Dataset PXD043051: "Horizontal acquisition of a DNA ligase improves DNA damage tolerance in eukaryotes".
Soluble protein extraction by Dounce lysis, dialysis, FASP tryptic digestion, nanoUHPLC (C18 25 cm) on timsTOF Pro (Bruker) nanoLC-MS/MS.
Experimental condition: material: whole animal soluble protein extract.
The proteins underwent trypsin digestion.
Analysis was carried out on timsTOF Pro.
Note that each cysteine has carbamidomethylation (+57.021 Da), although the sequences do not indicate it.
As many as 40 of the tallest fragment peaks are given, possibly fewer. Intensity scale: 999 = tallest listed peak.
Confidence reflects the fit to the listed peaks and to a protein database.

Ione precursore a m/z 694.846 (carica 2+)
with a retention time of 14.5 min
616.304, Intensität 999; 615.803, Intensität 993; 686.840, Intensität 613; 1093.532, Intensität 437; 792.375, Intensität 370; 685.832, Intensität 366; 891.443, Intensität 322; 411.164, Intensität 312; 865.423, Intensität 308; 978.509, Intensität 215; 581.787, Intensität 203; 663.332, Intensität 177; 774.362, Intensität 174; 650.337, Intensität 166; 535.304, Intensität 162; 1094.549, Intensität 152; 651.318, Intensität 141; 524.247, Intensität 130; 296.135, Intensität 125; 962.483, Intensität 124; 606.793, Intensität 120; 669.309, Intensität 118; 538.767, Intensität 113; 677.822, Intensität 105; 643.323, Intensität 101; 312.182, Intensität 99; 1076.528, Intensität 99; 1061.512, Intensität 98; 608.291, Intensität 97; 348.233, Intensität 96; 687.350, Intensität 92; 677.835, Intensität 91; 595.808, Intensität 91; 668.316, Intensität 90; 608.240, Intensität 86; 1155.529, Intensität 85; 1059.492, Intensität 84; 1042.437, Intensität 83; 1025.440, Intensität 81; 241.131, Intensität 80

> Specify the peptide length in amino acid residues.
It has 13 residues.

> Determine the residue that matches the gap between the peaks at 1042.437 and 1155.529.
Gap of 113.092 observed, consistent with residue mass 113.084 for leucine or isoleucine (L/I).

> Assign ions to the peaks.
b3+ 296.135
b4+ 411.164
b5+ 524.247
y5+ 535.304
y10-NH3++ 538.767
y11-H2O++ 606.793
y11++ 615.803
y11++ 13C 616.304
y6+ 650.337
y12++ 651.318
precursor-H2O++ 685.832
y8+ 865.423
y9+ 978.509
b10+ 1042.437
y10-NH3+ 1076.528
y10+ 1093.532
b11+ 1155.529

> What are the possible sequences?
SAHDLTNDSTLSK (highly likely)

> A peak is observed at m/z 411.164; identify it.
Ion b4+ is the peak at m/z 411.164: the first 4 residues (SAHD), charge 1+.

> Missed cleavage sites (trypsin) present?
Zero.

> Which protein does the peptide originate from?
Spliceosome-associated protein CWC27 homolog (XAT740_LOCUS26714, A0A815AHX6, Adineta ricciae), residues 236 to 248.

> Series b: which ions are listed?
b3, b4, b5, b10 and b11.